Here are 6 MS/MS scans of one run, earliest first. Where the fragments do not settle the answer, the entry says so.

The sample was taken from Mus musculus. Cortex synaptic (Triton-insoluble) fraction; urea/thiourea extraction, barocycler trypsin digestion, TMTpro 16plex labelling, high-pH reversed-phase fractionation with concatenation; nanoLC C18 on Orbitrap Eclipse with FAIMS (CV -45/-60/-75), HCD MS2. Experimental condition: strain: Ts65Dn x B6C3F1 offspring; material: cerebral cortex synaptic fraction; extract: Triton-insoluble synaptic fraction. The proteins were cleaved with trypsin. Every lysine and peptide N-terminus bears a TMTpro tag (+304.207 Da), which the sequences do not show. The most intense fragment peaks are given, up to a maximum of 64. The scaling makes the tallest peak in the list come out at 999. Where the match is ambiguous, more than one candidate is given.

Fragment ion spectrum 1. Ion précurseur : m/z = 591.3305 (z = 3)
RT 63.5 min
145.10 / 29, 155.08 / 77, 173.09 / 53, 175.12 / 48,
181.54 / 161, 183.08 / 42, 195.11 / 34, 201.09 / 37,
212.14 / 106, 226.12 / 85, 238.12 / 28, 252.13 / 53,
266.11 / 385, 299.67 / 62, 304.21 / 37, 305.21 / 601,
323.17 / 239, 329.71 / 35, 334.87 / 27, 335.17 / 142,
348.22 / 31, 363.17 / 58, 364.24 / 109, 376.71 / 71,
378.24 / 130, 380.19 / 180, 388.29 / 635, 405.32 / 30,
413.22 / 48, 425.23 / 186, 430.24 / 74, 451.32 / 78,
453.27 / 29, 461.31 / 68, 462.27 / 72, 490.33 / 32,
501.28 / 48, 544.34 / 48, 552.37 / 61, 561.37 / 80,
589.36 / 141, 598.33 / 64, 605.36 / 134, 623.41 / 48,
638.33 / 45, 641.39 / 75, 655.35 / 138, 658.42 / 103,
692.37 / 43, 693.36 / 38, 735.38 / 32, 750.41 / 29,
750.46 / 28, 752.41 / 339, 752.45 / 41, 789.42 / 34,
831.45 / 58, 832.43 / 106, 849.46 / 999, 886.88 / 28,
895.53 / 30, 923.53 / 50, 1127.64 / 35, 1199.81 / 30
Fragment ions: none made
Best candidate: unassigned

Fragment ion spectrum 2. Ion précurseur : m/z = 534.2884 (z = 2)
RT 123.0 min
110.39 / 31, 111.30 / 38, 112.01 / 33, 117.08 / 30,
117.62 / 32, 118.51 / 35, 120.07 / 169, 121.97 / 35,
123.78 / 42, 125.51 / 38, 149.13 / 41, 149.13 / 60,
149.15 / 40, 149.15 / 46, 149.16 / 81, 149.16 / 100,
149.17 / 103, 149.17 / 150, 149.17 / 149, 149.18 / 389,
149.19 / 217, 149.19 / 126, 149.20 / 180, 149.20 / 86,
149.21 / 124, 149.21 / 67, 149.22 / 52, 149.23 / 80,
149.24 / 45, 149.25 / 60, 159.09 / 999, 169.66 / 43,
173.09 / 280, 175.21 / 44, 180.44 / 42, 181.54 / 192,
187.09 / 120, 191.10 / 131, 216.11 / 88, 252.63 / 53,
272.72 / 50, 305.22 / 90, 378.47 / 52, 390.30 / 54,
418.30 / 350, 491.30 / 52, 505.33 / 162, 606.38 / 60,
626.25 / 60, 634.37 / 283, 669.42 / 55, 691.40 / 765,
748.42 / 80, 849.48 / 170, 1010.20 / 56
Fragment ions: y1 +T (120.07) | y2 +A (191.10) | b1 +L (418.30) | b2 +S (505.33) | b3 +E (634.37) | b4 +G (691.40) | y2-H2O (173.09) | a1 (390.30) | a3 (606.38) | immonium W (159.09) | whole tag (305.22)
Best candidate: LSEGWAT
Posterior probability: 0.75

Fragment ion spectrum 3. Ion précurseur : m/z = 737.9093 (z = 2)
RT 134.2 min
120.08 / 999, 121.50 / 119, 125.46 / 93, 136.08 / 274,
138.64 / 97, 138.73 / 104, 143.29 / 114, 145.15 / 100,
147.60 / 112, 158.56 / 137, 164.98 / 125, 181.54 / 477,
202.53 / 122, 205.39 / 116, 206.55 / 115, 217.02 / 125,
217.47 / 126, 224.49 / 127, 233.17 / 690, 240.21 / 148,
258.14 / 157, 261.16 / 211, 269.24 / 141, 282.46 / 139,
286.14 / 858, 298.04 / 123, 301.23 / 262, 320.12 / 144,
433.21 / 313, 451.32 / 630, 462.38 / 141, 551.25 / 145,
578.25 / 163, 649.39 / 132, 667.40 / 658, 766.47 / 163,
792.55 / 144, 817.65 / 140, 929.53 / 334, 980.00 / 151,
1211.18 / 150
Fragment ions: none made
Best candidate: unassigned

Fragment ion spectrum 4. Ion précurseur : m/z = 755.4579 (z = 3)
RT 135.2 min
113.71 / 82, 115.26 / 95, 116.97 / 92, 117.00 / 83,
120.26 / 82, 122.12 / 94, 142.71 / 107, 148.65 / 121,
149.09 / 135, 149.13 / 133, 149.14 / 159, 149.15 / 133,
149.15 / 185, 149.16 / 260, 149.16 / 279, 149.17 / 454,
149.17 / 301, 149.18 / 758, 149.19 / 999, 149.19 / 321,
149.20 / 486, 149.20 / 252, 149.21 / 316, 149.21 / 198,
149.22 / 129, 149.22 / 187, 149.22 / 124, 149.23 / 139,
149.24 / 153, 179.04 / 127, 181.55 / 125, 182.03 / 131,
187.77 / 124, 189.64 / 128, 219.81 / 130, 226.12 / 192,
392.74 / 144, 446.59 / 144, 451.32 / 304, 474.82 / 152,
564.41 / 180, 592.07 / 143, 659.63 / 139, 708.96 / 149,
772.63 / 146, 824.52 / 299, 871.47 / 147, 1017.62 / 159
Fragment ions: none made
Best candidate: no peptide assigned

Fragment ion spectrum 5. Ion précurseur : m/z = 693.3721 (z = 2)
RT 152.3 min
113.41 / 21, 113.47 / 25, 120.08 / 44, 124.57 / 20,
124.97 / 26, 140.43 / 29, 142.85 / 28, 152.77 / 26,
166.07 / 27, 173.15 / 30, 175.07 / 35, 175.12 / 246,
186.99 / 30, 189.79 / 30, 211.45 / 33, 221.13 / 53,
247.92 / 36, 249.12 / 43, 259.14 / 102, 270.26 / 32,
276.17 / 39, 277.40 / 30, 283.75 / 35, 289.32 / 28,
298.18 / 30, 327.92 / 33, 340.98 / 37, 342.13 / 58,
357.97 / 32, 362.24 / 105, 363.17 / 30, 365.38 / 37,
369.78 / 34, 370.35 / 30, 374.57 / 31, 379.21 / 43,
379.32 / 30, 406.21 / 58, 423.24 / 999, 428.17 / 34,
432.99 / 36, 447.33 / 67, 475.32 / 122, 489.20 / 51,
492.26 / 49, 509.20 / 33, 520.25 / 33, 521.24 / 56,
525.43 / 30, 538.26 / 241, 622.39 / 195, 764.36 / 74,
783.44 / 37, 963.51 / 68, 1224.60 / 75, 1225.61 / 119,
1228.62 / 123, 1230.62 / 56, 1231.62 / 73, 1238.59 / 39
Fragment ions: none made
Best candidate: not identified

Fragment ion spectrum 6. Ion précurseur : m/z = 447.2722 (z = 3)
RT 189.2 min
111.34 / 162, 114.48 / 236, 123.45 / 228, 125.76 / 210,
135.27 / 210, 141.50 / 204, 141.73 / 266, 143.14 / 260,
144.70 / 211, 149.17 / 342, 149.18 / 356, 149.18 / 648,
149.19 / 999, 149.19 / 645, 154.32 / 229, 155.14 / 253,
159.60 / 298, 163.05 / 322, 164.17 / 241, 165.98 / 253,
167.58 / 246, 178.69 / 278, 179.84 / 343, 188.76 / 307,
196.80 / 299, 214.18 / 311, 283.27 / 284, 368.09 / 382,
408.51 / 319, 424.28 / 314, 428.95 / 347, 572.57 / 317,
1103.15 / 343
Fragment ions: none made
Best candidate: unidentified